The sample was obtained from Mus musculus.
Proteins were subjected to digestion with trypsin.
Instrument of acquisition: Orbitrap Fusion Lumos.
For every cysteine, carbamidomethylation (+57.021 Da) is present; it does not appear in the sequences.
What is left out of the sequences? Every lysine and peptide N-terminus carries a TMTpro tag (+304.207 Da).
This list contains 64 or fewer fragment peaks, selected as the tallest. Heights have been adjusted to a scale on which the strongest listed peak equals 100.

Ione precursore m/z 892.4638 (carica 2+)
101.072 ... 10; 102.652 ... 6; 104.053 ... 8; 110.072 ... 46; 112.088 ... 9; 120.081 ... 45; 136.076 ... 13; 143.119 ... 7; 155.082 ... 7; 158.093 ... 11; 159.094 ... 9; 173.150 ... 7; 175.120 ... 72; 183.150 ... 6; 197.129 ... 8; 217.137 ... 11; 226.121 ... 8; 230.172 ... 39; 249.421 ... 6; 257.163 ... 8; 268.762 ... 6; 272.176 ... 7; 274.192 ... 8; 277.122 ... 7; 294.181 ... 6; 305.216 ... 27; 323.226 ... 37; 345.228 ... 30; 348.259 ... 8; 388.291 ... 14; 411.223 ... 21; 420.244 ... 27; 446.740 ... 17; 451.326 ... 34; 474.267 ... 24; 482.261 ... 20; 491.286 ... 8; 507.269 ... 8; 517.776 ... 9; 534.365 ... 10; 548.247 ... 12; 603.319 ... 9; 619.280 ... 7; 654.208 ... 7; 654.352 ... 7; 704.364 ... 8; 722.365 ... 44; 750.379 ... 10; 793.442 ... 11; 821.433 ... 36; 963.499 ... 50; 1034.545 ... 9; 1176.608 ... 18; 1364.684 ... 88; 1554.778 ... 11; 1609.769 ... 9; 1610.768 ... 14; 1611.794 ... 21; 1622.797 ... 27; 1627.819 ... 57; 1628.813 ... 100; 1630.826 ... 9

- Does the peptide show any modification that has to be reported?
  No modifications to list.

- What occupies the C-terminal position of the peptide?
  R = arginine.

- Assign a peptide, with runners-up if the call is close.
  DSTNVAAAFEEAVR
Match confidence: 0.99
Not ruled out: -

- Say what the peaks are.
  {"1364.684": "y(13)", "175.120": "y(1)", "963.499": "b(7)", "120.081": "immonium F", "722.365": "b(4)", "821.433": "b(5)", "345.228": "y(3)", "420.244": "b(1)", "305.216": "whole tag", "474.267": "y(4)", "1176.608": "y(11)", "793.442": "a(5)", "158.093": "y(1)-NH3", "750.379": "y(6)", "603.319": "y(5)", "1034.545": "b(8)", "112.088": "immonium R-NH3", "257.163": "y(2)-NH3", "704.364": "b(4)-H2O", "507.269": "b(2)", "274.192": "y(2)"}

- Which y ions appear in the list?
  y1, y2, y3, y4, y5, y6, y11 and y13.